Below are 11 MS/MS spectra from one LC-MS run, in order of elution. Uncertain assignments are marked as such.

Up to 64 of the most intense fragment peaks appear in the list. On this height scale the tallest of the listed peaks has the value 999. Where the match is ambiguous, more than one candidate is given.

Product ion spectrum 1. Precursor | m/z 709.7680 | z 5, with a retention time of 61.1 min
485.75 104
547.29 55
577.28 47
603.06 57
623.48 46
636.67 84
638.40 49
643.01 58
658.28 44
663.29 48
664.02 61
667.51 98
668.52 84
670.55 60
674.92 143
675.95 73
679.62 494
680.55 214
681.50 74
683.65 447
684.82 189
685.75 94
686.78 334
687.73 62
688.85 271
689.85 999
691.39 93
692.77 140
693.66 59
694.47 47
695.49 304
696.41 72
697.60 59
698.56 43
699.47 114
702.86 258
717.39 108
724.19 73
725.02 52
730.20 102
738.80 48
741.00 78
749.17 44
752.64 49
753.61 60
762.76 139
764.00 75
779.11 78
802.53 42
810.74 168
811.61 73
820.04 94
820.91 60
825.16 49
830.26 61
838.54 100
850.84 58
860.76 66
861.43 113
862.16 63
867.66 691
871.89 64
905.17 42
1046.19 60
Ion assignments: b11^2 = 679.62, b5-17 = 691.39, y20^3 = 730.20, y15^2 = 810.74, b14^2 = 820.04
Candidates, best first: {"[Carbamidomethyl]-FHRPIGLRIPLPPSWTDNPRDSGEGDTTSLR": 0.20, "FH[Carbamidomethyl]RPIGLRIPLPPSWTDNPRDSGEGDTTSLR": 0.10}

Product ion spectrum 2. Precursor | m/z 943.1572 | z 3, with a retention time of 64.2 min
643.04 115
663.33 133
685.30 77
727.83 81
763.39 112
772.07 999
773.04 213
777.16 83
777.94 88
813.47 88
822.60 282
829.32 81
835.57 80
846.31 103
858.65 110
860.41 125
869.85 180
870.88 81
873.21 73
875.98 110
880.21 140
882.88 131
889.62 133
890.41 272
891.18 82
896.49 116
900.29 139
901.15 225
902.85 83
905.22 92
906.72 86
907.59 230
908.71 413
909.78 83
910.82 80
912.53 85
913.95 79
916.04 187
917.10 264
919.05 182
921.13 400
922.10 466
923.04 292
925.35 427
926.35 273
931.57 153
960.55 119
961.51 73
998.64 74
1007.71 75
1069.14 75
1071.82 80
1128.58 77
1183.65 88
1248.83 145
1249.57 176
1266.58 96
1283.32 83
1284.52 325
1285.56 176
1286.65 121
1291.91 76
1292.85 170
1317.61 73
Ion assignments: b11^2 = 643.04, y6 = 685.30, y13^2 = 772.07, y7 = 813.47, y14^2 = 822.60, y22^3 or b15-18^2 = 860.41, b16-18^2 or b16-17^2 = 925.35, y8 = 960.55, y8 13C = 961.51, b17-18^2 = 998.64, b17^2 = 1007.71, b18^2 = 1071.82, b10 = 1183.65, b21^2 = 1248.83, b11-18 = 1266.58, b11 = 1284.52, b11 13C = 1285.56, y11 = 1317.61
Candidates, best first: {"FTHLGHILTYTPQNNEFQLQLSPK at M+1": 0.50}

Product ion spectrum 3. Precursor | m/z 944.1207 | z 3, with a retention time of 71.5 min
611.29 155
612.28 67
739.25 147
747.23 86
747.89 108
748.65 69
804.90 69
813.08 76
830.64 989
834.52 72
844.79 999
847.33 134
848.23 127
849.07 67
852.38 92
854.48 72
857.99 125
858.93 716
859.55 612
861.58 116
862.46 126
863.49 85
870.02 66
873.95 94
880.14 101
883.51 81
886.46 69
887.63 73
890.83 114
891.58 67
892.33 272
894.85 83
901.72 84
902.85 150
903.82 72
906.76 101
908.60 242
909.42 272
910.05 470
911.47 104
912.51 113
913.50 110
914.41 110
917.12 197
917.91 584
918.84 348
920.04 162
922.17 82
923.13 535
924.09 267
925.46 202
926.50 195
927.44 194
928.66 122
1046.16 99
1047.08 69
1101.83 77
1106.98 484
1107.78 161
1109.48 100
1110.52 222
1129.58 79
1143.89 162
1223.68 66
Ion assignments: y4 = 611.29, y4 13C = 612.28, y5 = 739.25, y12^2 = 747.23, y6-18 = 834.52, b8 = 909.42, b17^2 = 925.46, b19^2 = 1046.16, y8 or b10 = 1109.48
Candidates, best first: {"GAFNFDKETVINPETGEQIQSWYR at M+1": 0.25, "GAFNFDKETVINPETGEQ[Deamidated]IQSWYR": 0.15}

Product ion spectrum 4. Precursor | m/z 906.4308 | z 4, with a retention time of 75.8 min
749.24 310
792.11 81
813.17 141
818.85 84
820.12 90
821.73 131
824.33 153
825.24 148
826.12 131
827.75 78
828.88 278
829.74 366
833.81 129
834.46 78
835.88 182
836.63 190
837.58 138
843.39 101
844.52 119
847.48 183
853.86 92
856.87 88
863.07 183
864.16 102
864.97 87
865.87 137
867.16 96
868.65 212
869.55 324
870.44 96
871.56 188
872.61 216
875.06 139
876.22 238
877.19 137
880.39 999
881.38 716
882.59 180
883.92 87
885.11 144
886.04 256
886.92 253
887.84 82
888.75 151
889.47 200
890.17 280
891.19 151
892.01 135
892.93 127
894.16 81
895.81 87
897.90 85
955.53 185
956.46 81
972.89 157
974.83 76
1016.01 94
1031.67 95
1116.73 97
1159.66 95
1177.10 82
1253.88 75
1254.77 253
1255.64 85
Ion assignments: nothing assigned
Candidates, best first: unidentified

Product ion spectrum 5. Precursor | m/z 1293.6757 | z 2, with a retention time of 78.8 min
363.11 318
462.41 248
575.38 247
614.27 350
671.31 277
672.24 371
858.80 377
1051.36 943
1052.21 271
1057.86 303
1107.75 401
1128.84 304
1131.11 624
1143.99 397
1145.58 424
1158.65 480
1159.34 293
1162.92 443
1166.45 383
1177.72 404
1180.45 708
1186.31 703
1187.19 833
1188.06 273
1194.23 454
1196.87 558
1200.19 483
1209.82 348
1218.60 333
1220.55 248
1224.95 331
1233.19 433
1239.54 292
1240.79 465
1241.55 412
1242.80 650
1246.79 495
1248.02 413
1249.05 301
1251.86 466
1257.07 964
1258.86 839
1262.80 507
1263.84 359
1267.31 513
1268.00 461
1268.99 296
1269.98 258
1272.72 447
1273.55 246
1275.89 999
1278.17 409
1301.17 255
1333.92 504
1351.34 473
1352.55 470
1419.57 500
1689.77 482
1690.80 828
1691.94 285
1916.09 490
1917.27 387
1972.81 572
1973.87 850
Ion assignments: y3 = 363.11, y5 = 575.38, b5 = 614.27, b6 = 671.31, b10 = 1051.36, b10 13C = 1052.21, y11 = 1351.34, y15 = 1689.77, y18 = 1972.81, y18 13C = 1973.87
Candidates, best first: {"[Carbamidomethyl]-ITTIQGPEPGALQEYEQVLVSTR": 0.35}

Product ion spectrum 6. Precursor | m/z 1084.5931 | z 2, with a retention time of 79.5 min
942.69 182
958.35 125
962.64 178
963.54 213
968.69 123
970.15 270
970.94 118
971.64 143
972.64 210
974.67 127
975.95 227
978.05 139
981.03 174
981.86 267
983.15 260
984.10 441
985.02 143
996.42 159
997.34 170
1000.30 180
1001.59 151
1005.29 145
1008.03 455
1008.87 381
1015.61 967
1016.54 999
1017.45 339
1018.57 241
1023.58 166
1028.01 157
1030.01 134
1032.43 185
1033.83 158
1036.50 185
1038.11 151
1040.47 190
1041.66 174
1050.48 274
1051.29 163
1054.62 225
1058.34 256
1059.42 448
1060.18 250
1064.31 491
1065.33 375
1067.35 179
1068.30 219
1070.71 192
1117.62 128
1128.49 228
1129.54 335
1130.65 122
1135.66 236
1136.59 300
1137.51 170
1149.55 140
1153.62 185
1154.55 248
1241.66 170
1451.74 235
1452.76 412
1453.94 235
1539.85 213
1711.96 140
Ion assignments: y8 = 958.35, y9 = 1015.61, y20^2 = 1028.01, b11 = 1040.47, y10 = 1128.49, b12-18 = 1135.66, b12 = 1153.62, y11 = 1241.66, y13 = 1451.74
Candidates, best first: {"LTATAGDSPLLIGAD[Carbamidomethyl]NVLELK": 0.30, "LTATAGDSPLLIGADNVLE[Carbamidomethyl]LK": 0.10}

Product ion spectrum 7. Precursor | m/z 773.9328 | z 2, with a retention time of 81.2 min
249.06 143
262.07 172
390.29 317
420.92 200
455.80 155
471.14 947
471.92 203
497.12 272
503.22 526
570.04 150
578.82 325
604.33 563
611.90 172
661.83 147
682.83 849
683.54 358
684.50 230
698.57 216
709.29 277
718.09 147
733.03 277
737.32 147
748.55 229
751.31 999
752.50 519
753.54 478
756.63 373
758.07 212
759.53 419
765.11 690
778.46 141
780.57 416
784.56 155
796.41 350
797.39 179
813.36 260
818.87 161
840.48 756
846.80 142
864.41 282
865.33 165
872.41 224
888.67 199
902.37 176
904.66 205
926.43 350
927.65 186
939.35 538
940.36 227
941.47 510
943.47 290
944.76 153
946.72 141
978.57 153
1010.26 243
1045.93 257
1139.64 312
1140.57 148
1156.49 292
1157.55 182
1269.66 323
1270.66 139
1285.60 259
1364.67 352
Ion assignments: y2 = 262.07, y3 = 390.29, b4 = 471.14, y4 = 503.22, y5 = 604.33, y6 = 751.31, y6 13C = 752.50, precursor-18^2 = 765.11, b7-18 = 778.46, b7 = 796.41, b7 13C = 797.39, y7 = 864.41, y7 13C = 865.33, b8-17 = 926.43, b8 = 943.47, b10-18 = 1139.64, b11 = 1285.60
Candidates, best first: {"[Carbamidomethyl]-GNLEVLLFTIQSR": 0.65}

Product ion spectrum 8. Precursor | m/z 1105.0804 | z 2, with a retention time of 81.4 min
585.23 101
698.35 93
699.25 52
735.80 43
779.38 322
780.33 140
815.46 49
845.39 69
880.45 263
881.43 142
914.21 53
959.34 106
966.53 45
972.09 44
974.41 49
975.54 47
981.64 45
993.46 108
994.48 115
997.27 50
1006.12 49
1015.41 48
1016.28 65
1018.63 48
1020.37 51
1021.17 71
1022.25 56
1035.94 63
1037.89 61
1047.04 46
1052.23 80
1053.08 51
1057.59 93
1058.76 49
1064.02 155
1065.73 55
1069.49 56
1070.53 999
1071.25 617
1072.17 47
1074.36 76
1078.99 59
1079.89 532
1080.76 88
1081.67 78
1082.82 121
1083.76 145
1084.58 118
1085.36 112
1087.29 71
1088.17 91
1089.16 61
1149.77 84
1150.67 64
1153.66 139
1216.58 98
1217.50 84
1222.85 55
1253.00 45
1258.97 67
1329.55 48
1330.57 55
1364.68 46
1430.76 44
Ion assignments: b5 = 585.23, b6 = 698.35, b6 13C = 699.25, y7 = 779.38, y7 13C = 780.33, b7 = 845.39, y8 = 880.45, y8 13C = 881.43, b8 = 974.41, y9 = 993.46, b10 = 1216.58, b10 13C = 1217.50, b11 = 1329.55, y12 = 1364.68, b12 = 1430.76
Candidates, best first: {"[Carbamidomethyl]-VADELLFEELLTPEGAHIR": 0.25, "VAD[Carbamidomethyl]ELLFEELLTPEGAHIR": 0.05}

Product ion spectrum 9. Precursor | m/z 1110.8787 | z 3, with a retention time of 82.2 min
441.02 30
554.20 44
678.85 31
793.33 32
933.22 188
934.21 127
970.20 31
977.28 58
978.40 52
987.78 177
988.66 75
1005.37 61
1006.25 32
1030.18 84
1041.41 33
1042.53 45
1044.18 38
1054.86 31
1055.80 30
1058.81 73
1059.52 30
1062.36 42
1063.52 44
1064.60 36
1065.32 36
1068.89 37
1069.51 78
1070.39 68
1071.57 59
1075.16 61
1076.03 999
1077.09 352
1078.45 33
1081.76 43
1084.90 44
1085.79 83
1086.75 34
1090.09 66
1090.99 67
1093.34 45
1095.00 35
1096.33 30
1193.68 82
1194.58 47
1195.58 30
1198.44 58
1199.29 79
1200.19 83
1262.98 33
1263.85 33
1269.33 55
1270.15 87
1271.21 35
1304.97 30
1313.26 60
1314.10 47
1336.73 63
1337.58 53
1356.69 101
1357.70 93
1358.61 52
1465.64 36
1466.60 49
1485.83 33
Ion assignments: b7 = 793.33, y8 or y16^2 = 933.22, b20^2 = 987.78, b21^2 = 1069.51, y10 = 1193.68, y10 13C = 1194.58, y25^2 = 1313.26, y11 = 1356.69, y11 13C = 1357.70, b15 = 1465.64
Candidates, best first: {"LQSTEFSPSGSEAGSPGLQ[Deamidated]IYPYEMLVVTNK": 0.30, "LQSTEFSPSGSEAGSPGLQIYPYEMLVVTNK at M+1": 0.25, "LQSTEFSPSGSEAGSPGLQIYPYEMLVVTN[Deamidated]K": 0.25}

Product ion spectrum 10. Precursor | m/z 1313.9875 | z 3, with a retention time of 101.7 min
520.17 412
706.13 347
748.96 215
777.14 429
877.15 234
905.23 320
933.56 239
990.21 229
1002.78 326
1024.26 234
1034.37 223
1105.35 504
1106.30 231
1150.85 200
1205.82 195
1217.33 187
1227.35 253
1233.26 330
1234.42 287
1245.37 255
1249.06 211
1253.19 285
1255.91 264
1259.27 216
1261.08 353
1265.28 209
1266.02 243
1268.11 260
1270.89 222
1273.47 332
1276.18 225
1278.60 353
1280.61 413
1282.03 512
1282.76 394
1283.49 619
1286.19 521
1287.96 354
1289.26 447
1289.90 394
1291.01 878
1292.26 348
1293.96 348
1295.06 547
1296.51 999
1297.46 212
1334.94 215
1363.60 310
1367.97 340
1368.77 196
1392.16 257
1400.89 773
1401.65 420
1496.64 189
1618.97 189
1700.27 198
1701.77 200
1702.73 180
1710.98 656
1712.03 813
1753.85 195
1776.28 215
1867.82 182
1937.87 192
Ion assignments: nothing assigned
Candidates, best first: none found

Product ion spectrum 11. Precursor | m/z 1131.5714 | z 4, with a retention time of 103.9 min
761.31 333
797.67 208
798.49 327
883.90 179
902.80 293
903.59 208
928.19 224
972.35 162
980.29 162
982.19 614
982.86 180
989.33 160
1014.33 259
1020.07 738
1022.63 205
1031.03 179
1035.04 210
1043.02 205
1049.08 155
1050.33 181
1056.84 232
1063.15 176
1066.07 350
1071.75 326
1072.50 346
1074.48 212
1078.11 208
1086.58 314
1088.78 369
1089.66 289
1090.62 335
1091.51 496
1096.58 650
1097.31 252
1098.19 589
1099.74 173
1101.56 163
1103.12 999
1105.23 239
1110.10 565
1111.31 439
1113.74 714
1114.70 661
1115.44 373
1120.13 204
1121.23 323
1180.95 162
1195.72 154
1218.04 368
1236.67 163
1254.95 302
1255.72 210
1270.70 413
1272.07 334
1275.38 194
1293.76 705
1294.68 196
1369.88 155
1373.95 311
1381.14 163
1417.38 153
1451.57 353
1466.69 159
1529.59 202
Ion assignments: y6 = 761.31, b13^2 = 797.67, y10 = 1236.67, y11 = 1293.76, y11 13C = 1294.68, b36^3 = 1373.95, y25^2 = 1417.38
Candidates, best first: {"[Carbamidomethyl]-HQLLEAEMLAREDPLKDLNDLAQELISSGTFNIDQIEEK": 0.25}

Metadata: The digesting enzyme was trypsin. Fragmentation mode: CID. The fragment scans are low resolution (about ±0.5 m/z).